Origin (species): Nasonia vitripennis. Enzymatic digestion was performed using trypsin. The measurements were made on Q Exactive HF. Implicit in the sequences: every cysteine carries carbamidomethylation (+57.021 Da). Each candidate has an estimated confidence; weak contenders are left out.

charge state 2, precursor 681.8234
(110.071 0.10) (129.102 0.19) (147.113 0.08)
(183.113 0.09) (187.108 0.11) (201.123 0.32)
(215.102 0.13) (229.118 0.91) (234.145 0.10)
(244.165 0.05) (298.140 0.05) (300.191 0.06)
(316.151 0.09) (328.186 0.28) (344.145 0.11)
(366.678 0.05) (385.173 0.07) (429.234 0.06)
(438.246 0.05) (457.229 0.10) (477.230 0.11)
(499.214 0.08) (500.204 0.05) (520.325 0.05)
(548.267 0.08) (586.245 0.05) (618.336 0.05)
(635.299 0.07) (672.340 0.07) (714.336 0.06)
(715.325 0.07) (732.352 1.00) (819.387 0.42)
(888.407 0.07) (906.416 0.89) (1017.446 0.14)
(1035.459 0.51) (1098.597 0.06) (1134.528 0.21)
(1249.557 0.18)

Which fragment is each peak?
* 147.113 = y1 +K
* 234.145 = y2 +S
* 477.230 = y4 +NE
* 548.267 = y5 +A
* 635.299 = y6 +S
* 732.352 = y7 +P
* 366.678 = y7++
* 819.387 = y8 +S
* 906.416 = y9 +S
* 1035.459 = y10 +E
* 1134.528 = y11 +V
* 1249.557 = y12 +D
* 229.118 = b2 +ID
* 328.186 = b3 +V
* 457.229 = b4 +E
* 129.102 = y1-H2O
* 714.336 = y7-H2O
* 715.325 = y7-NH3
* 888.407 = y9-H2O
* 1017.446 = y10-H2O
* 201.123 = a2
* 300.191 = a3
* 429.234 = a4
* 187.108 = internal DV-CO
* 215.102 = internal DV
* 298.140 = internal VES-H2O
* 316.151 = internal VES
* 344.145 = internal DVE
* 499.214 = internal PSANE
* 586.245 = internal PSANES

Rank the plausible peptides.
IDVESSPSANESK
Posterior probability: 99%

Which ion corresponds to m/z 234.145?
The peak at m/z 234.145 is assigned to y2, which represents the last 2 residues (SK), charge 1+.

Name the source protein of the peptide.
Hyaluronan/mRNA-binding protein domain-containing protein (A0A7M7TB10), residues 271 to 283 (shared; other genes: 5).